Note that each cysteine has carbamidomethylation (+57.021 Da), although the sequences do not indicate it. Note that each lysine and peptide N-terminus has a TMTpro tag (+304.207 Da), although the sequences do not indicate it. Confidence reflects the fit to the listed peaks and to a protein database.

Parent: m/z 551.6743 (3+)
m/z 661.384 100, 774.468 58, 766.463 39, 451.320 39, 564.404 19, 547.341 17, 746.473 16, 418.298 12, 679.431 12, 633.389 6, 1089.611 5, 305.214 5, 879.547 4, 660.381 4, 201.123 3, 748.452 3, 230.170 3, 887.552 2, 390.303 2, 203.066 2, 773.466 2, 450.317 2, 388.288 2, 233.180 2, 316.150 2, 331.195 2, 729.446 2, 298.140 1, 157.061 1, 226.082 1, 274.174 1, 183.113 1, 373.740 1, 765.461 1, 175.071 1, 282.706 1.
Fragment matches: 175.071 (SD-CO internal), 183.113 (IS-H2O internal), 201.123 (IS internal), 203.066 (SD internal), 282.706 (y2++), 298.140 (ISD-H2O internal), 305.214 (cleaved tag), 316.150 (ISD internal), 390.303 (a1+), 418.298 (b1+), 451.320 (y1+), 547.341 (b2+), 564.404 (y2+), 633.389 (a3+), 661.384 (b3+), 679.431 (y3+), 746.473 (a4+), 748.452 (y4-H2O+), 766.463 (y4+), 774.468 (b4+), 879.547 (y5+), 887.552 (b5+), 1089.611 (b7+)
Shortlist:
1. LENIISDLK, probability 99%
Elemental formula: C62[13C]14H131N13[15N]4O22 | Theoretical neutral mass: 1652.0006 Da | Bond coverage: 8 of 8 | Measured neutral mass: 1652.001 Da

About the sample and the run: The biological source of the sample is Rattus norvegicus. Conditions of this sample: material: hippocampus; time: young adult (8 weeks old at start); tmt mix: ethanol gavage and water gavage rats; fraction: 9. The digestion used trypsin. Spectra were acquired on Q Exactive HF.